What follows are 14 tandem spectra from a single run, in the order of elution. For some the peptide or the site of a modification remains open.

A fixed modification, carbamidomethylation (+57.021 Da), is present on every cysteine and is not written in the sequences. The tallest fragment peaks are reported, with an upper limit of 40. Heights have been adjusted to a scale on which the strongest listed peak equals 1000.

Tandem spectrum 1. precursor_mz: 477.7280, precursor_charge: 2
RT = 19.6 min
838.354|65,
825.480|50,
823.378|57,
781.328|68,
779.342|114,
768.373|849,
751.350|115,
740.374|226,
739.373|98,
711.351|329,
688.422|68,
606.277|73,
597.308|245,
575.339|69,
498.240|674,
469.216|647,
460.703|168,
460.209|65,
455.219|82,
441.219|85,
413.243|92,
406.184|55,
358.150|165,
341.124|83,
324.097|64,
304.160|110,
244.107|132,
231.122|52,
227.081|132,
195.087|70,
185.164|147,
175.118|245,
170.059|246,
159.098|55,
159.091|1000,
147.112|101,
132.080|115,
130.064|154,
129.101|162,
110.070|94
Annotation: y1 +R 175.118, y2 +E 304.160, y3 +H 441.219, y4 +G 498.240, y5 +V 597.308, y6 +N 711.351, y7 +G 768.373, b2 +WG 244.107, b3 +N 358.150, y7-NH3 751.350, b3-NH3 341.124, precursor-NH3++ 469.216, int GH 195.087, H immonium 110.070, W immonium 159.091
Best candidate: WGNVGHER
Reliability: 99%
Lower-ranked matches: none found
Calculated monoisotopic mass: 953.4468 Da
Bond coverage: 7 of 7
Specificity: one end was not made by the enzyme

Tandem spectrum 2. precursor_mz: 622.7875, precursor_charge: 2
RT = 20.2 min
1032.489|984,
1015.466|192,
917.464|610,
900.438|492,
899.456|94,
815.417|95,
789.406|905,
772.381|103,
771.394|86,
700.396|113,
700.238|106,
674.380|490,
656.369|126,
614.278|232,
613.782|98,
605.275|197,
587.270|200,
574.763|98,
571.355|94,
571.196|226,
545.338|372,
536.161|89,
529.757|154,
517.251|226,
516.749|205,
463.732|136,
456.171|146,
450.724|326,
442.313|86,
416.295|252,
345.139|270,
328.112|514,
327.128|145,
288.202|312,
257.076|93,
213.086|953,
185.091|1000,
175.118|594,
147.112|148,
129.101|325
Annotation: y1 +R 175.118, y2 +I 288.202, y3 +K 416.295, y4 +E 545.338, y5 +E 674.380, y6 +D 789.406, y7 +Q 917.464, y8 +D 1032.489, y8++ 516.749, b2 +(+26)-AD 213.086, b3 +D 328.112, b4 +Q 456.171, b5 +D 571.196, b6 +E 700.238, y5-H2O 656.369, y6-H2O 771.394, y6-NH3 772.381, y7-H2O 899.456, y7-NH3 900.438, y7-NH3++ 450.724, y8-NH3 1015.466, a2 185.091, precursor-H2O++ 613.782, precursor-NH3++ 614.278, y8++ M+1 517.251
Best candidate: (+26)-ADDQDEEKIR
Reliability: 90%
Lower-ranked matches: none found
Calculated monoisotopic mass: 1243.5681 Da
Bond coverage: 8 of 9

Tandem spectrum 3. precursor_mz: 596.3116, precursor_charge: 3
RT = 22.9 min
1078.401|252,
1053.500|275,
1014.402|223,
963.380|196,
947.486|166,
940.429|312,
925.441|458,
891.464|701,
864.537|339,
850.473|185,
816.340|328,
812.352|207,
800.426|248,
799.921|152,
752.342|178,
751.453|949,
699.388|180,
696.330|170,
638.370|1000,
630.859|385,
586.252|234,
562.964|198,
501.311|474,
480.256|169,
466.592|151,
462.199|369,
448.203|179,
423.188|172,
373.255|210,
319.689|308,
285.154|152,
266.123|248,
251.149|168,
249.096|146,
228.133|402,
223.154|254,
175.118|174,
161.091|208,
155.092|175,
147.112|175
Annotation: y3 +GLR(me2) 373.255, y4 +Q 501.311, y5 +H 638.370, y5++ 319.689, y6 +L 751.453, y7 +L 864.537, y11++ 630.859, y12++ +H 699.388, y14++ +SN 799.921, b9++ 462.199, a2 161.091, y14++ M+1 800.426
Best candidate: TSSNHSATHLLHQGLR(me2)
Reliability: 45%
Lower-ranked matches: none found

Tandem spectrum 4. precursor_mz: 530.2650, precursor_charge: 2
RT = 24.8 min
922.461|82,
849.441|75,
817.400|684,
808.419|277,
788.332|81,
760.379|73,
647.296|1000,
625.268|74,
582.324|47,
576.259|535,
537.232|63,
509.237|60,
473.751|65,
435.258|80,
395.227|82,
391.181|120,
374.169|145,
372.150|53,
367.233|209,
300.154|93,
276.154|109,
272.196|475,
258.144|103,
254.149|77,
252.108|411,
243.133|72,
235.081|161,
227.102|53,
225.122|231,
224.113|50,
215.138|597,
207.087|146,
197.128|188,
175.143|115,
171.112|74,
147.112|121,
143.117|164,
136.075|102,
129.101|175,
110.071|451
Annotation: y1 +K 147.112, y2 +E 276.154, y3 +N(deam) 391.181, y5 +GQ 576.259, y6 +A 647.296, y7 +L 760.379, y8 +G 817.400, b2 +EL 243.133, b3 +G 300.154, y1-H2O 129.101, y2-H2O 258.144, b2-H2O 225.122, b4-H2O 395.227, a2 215.138, int LG-CO 143.117, int LG 171.112, int AGQN(deam) 372.150
Best candidate: ELGLAGQN(deam)EK
Reliability: 98%
Lower-ranked matches: none found
Calculated monoisotopic mass: 1058.5244 Da
Bond coverage: 7 of 9

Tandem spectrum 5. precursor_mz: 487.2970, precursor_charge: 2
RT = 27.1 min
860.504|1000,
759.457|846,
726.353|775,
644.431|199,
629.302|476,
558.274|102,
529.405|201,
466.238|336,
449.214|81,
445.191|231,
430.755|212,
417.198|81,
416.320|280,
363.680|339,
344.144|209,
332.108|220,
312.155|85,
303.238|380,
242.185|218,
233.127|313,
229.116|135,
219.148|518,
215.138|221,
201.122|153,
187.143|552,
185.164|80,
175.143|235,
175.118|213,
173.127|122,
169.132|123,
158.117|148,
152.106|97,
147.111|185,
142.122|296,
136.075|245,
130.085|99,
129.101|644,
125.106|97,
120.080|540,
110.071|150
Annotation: y1 +K 147.111, y2 +K(me2) 303.238, y3 +L 416.320, y4 +I 529.405, y5 +D 644.431, y6 +D 759.457, y7 +T 860.504, y7++ 430.755, b2 +LT 215.138, b4 +DD 445.191, b5 +I 558.274, y1-H2O 129.101, y1-NH3 130.085, b3-H2O 312.155, a2 187.143, a4 417.198, int DI-CO 201.122, int DI 229.116, int TDD 332.108, int DDI 344.144
Best candidate: LTDDILK(me2)K
Reliability: 90%
Lower-ranked matches: none found
Calculated monoisotopic mass: 972.5855 Da
Bond coverage: 7 of 7

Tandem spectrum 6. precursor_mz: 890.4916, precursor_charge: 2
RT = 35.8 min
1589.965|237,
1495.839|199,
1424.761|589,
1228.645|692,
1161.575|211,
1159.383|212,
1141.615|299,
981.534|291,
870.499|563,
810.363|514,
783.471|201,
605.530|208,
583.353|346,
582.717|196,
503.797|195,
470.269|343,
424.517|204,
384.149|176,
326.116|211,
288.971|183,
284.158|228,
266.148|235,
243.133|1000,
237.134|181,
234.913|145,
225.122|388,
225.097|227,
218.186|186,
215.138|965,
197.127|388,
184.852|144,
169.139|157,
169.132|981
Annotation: y4 470.269, y5 +L 583.353, y7 +SL 783.471, y8 +S 870.499, y10 +E(me)Q 1141.615, y11 +S 1228.645, y13 +PV 1424.761, b2 +EL 243.133, y9-NH3 981.534, b2-H2O 225.122, a2 215.138, int PV-CO 169.132, int PV 197.127, int SH 225.097, int HV 237.134, int PVS-H2O 266.148, int PVS 284.158
Best candidate: ELIPVSE(me)QSSLLSHVK
Reliability: 90%
Lower-ranked matches: none found
Calculated monoisotopic mass: 1778.9778 Da
Bond coverage: 8 of 15

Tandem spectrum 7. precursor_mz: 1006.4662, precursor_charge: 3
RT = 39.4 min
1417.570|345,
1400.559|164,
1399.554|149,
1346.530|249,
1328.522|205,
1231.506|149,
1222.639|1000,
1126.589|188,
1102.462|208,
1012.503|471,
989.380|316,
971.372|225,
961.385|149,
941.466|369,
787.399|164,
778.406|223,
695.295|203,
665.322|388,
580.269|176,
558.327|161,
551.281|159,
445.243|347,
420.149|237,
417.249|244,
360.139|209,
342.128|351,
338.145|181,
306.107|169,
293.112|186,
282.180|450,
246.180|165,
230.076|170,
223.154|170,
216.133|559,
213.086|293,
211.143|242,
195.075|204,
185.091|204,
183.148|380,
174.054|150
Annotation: y2 +VK 246.180, y4 +DW(kyn) 551.281, y5 +N 665.322, y6 +I 778.406, y7 +Y 941.466, y8 +A 1012.503, y10 +PL 1222.639, b3 +ETE 360.139, b8 989.380, b9 +I 1102.462, b10 +E 1231.506, b11 +D 1346.530, b12 +A 1417.570, b2-H2O 213.086, b3-H2O 342.128, b8-H2O 971.372, b11-H2O 1328.522, b12-H2O 1399.554, a8 961.385, int PL-CO 183.148, int PL 211.143, int SK 216.133, int ND 230.076, int PLA 282.180, int EY 293.112, int DW(kyn) 306.107, int AEH 338.145, int NDW(kyn) 420.149, int PLAY 445.243, int PLAYI 558.327, b12-H2O M+1 1400.559
Best candidate: ETEYEAEHIEDAYSKPLAYINDW(kyn)VK
Reliability: 85%
Lower-ranked matches: none found
Calculated monoisotopic mass: 3016.3978 Da
Bond coverage: 13 of 24

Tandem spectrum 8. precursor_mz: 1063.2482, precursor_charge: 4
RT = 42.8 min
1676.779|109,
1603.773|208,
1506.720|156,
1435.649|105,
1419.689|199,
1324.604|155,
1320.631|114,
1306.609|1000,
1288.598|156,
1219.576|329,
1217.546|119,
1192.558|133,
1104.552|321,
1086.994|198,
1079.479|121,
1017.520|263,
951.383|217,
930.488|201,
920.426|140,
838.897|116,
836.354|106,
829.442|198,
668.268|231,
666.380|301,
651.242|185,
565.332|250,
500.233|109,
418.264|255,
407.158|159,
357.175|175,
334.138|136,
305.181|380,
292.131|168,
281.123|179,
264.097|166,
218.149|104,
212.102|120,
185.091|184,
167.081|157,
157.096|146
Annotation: y2 +AK 218.149, y3 +S 305.181, y4 +L 418.264, y5 +F 565.332, y6 +T 666.380, y7 +Y 829.442, y8 +T 930.488, y9 +S 1017.520, y10 +S 1104.552, y11 +D 1219.576, y12 +S 1306.609, y13 +I 1419.689, y14 +S 1506.720, y15 +P 1603.773, b2 +M(diox)K 292.131, b3 +D 407.158, b5 +FN 668.268, b7 +PA 836.354, b8 +D 951.383, b9 +K 1079.479, b10 +I 1192.558, b12 +QD 1435.649, b14 +LQ 1676.779, b14++ 838.897, b15++ +Y 920.426, b18++ +FGE 1086.994, b21++ +FGG 1217.546, y12-H2O 1288.598, b5-NH3 651.242, int GV 157.096, int PS-H2O 167.081, int PS 185.091, int NP 212.102, int FGE 334.138, int IQD 357.175, int PSISD 500.233
Best candidate: M(diox)KDFNPADKIQDLQYFGEFGGVNPSISDSSTYTFLSAK
Reliability: 60%
Lower-ranked matches: none found

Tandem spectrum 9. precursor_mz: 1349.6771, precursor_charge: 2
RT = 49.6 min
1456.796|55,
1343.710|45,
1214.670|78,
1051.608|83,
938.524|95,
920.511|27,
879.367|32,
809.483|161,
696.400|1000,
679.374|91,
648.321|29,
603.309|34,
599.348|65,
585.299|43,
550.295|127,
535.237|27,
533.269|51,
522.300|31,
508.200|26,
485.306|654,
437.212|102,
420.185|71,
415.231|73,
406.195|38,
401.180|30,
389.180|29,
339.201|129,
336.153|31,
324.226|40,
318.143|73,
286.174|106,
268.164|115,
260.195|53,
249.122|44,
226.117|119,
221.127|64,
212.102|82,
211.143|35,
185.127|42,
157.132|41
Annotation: y2 +LK 260.195, y4 +PQ 485.306, y5 +N 599.348, y6 +P 696.400, y7 +I 809.483, y8 +E 938.524, y9 +I 1051.608, y10 +Y 1214.670, y11 +E 1343.710, y12 +L 1456.796, b2 +AL 185.127, b3 +T 286.174, y6-NH3 679.374, y8-H2O 920.511, b3-H2O 268.164, b4-H2O 415.231, b6-H2O 603.309, a2 157.132, int IP 211.143, int PN 212.102, int TF-CO 221.127, int PQ 226.117, int TF 249.122, int TFS-H2O 318.143, int TFS 336.153, int PQL 339.201, int LEY 406.195, int PNPQ 437.212, int EYIE 535.237, int PNPQL 550.295
Best candidate: ALTFSTFGDSDVLEYIEIPNPQLK picked at isotope +1
Reliability: 99%
Lower-ranked matches: none found
Calculated monoisotopic mass: 2696.3585 Da
Bond coverage: 12 of 23

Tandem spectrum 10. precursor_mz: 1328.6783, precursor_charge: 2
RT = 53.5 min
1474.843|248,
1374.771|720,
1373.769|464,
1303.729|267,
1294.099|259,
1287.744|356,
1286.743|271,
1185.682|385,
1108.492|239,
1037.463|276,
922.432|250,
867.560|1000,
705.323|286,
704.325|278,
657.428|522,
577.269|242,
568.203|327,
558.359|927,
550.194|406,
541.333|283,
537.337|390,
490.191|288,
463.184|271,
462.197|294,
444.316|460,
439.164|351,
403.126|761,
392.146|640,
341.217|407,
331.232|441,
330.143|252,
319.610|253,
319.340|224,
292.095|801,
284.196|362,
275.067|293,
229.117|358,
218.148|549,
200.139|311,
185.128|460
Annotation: y2 +AK 218.148, y3 +L 331.232, y4 +L 444.316, y5 +N 558.359, y6 +V 657.428, y8 +PI 867.560, y11 +GFN 1185.682, y12 +T 1286.743, y13 +S 1373.769, b2 +AI 185.128, b3 +V 284.196, b6 +EM(diox)Q 704.325, b8 +FA 922.432, b9 +D 1037.463, y2-H2O 200.139, y5-NH3 541.333, int VE 229.117, int M(diox)Q 292.095, int NLL 341.217, int VEM(diox) 392.146, int M(diox)QF 439.164, int QFAD 462.197, int PIVNL 537.337, int EM(diox)QF 568.203, y12 M+1 1287.744, y13 M+1 1374.771
Best candidate: AIVEM(diox)QFADFVSTGFNPIVNLLAK
Reliability: 90%
Lower-ranked matches: none found
Calculated monoisotopic mass: 2655.3618 Da
Bond coverage: 14 of 23

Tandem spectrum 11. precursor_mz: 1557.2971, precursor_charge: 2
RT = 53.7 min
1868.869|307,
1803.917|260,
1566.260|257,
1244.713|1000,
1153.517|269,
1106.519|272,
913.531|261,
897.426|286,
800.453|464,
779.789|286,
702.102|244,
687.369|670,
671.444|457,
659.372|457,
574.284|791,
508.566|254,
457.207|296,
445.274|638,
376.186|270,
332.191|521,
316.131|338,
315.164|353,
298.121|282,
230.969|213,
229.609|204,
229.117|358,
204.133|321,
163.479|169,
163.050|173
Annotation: y2 +GK 204.133, y3 +Q 332.191, y4 +L 445.274, y6 +LI 671.444, y11 1244.713, b2 +DI 229.117, b4 +MP 457.207, b10 1153.517, b18 1868.869, y3-NH3 315.164, int PMS-H2O 298.121, int PMS 316.131, int LFD 376.186, int PTLFD 574.284, int PTLFDL 687.369
Best candidate: DIMPMSIHDLGNSSVATVPTLFDLILQGK picked at isotope +1
Reliability: 90%
Lower-ranked matches: none found
Calculated monoisotopic mass: 3111.5984 Da
Bond coverage: 8 of 28

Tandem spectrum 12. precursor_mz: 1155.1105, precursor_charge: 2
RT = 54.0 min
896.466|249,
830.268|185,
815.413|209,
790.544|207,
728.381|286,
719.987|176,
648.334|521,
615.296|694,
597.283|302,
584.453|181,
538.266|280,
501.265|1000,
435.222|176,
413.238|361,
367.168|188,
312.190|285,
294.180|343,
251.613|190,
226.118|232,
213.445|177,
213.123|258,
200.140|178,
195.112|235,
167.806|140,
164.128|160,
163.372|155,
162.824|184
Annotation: y4 501.265, y5 +F 648.334, b2 +(+26)-VS 213.123, b3 +V 312.190, b4 +T 413.238, b6 +SD 615.296, b7 +L 728.381, b8 +S 815.413, b2-H2O 195.112, b3-H2O 294.180, b6-H2O 597.283, b9-H2O 896.466, int PQ 226.118, int ATVY 435.222
Best candidate: (+26)-VSVTSDLSVATVYLSIFPQEK
Reliability: 40%
Lower-ranked matches: none found

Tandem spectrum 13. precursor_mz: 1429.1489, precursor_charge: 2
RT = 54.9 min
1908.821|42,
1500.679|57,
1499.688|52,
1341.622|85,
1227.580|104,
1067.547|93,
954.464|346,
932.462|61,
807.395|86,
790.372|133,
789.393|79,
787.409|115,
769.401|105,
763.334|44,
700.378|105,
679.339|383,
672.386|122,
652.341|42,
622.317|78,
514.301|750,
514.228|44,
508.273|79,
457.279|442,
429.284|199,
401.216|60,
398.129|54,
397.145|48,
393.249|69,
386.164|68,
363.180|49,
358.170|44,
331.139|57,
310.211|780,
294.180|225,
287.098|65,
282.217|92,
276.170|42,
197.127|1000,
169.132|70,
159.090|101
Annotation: y2 +FK 294.180, y3 +V 393.249, y4 +D 508.273, y5 +N 622.317, y6 +G 679.339, y7 +Q 807.395, y8 +F 954.464, y9 +I 1067.547, y10 +C 1227.580, y11 +N 1341.622, y13 +AS 1499.688, b2 +(+26)-IG 197.127, b3 +I 310.211, b4 +F 457.279, b5 +G 514.301, b6 +W 700.378, b7 +S 787.409, y2-H2O 276.170, y7-H2O 789.393, y7-NH3 790.372, b7-H2O 769.401, b8-H2O 932.462, a2 169.132, a3 282.217, a4 429.284, a6 672.386, int GND 287.098, int GWS 331.139, int GNDV 386.164, W immonium 159.090, y13 M+1 1500.679
Best candidate: (+26)-IGIFGWSYGGFM(ox)ASNCIFQGNDVFK
Reliability: 90%
Lower-ranked matches: none found
Calculated monoisotopic mass: 2856.3040 Da
Bond coverage: 17 of 24

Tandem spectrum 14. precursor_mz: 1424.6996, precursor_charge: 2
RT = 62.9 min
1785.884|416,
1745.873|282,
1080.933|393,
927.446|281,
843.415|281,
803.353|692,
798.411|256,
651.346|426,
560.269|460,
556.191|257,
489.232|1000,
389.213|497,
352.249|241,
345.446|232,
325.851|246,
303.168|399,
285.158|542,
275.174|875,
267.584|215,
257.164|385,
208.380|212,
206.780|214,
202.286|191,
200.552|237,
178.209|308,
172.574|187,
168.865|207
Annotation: y4 389.213, y6 +YV 651.346, y7 +F 798.411, y8 +E 927.446, y16 1785.884, b2 +(ac)-IF 303.168, b4 +EG 489.232, b5 +A 560.269, b7 +QD 803.353, b2-H2O 285.158, a2 275.174
Best candidate: (ac)-IFEGAQDFLPLLGTDYVEFYVGNAK
Reliability: 40%
Lower-ranked matches: none found

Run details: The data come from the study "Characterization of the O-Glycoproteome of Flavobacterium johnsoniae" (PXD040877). Source organism: Flavobacterium johnsoniae UW101. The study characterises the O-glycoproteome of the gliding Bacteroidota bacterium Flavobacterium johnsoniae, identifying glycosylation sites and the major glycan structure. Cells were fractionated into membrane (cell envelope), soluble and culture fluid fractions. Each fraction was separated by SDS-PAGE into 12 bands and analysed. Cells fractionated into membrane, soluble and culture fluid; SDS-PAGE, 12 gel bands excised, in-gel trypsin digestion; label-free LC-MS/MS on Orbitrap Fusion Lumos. Sample details: strain: UW101; material: soluble fraction; extract: SDS-PAGE gel bands, trypsin digest. The proteins underwent trypsin digestion. These spectra were measured on Orbitrap Fusion Lumos.